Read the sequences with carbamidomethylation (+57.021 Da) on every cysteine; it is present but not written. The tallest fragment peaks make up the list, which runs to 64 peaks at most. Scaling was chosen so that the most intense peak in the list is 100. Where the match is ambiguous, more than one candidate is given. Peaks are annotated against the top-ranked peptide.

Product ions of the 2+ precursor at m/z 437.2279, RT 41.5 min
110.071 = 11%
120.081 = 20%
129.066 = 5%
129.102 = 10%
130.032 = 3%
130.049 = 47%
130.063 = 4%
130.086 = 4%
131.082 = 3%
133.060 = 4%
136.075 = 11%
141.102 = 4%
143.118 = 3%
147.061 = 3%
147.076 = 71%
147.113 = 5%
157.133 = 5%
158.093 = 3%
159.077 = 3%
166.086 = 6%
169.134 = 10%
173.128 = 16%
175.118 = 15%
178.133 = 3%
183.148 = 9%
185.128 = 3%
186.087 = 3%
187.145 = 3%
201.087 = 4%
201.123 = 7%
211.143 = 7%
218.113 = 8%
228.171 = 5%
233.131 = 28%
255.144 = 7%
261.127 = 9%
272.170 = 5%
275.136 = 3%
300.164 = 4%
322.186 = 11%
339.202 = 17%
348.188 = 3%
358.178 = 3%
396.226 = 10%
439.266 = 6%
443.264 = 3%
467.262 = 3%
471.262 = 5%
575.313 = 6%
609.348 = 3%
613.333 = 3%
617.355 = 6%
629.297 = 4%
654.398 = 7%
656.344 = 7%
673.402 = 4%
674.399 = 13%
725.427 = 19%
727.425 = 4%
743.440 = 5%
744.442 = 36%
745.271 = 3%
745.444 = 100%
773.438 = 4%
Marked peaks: 147.076 = y1 +Q; 218.113 = y2 +A; 275.136 = y3 +G; 613.333 = y6 +PLQ; 261.127 = b2 +M(ox)L; 358.178 = b3 +P; 471.262 = b4 +L; 656.344 = b6 +QG; 129.066 = y1-H2O; 130.049 = y1-NH3; 201.087 = y2-NH3; 233.131 = a2; 443.264 = a4; 339.202 = PLQ internal; 396.226 = PLQG internal; 467.262 = PLQGA internal
Best match: M(ox)LPLQGAQ, probability 0.99
Modified residues: oxidation on M1 | Cleavages seen: 6 of 7 | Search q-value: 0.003 | Protein: Glycine N-acyltransferase (GLYAT, Q6IB77) | Residues: 2-9 | Species: Homo sapiens | Measured neutral mass: 872.441 Da

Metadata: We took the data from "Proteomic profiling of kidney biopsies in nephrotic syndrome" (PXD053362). Organism(s): Homo sapiens. The peptides result from digestion with trypsin. Instrument = Orbitrap Exploris 480; fragmentation = HCD.